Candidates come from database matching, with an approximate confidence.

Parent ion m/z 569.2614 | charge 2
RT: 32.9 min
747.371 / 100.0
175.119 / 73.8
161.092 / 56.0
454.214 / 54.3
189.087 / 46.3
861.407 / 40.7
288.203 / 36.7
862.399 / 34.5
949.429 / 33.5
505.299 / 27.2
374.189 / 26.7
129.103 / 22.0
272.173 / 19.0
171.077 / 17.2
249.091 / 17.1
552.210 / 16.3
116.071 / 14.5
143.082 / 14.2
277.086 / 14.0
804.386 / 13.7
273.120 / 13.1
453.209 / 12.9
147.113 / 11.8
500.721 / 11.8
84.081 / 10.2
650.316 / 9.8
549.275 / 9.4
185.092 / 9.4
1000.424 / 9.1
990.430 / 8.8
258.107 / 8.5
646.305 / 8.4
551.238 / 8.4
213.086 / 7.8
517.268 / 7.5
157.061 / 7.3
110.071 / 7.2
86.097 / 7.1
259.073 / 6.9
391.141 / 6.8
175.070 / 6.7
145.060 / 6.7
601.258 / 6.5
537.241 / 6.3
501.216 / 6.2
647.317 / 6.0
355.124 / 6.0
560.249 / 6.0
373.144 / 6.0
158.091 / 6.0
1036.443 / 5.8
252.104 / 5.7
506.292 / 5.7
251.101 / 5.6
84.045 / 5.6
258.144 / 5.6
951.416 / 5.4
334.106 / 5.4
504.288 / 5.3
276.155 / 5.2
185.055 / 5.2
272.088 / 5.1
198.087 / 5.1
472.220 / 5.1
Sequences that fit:
1) TSSDPTC(pam)VEK (prob. 75%)
Peaks accounted for: {"747.371": "y(6)", "161.092": "a(2)", "189.087": "b(2)", "862.399": "y(7)", "949.429": "y(8)", "374.189": "y(6)^2+", "129.103": "y(1)-H2O", "171.077": "b(2)-H2O", "147.113": "y(1)", "84.081": "imm(K-NH3)", "650.316": "y(5)", "549.275": "y(4)", "258.107": "b(3)-H2O", "560.249": "prec-H2O^2+", "84.045": "imm(E-H2O)", "258.144": "y(2)-H2O", "276.155": "y(2)", "472.220": "internal-PTC(pam)V"}

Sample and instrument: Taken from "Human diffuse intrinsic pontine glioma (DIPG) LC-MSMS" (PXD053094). The sample was prepared from Homo sapiens. Sample details: material: anti-Flag immunoprecipitate from whole-cell lysate; extract: Flag affinity pull-down, SDS-PAGE gel bands. For digestion, trypsin was used. The peptide ions were fragmented by HCD; the mass spectrometer was Q Exactive HF.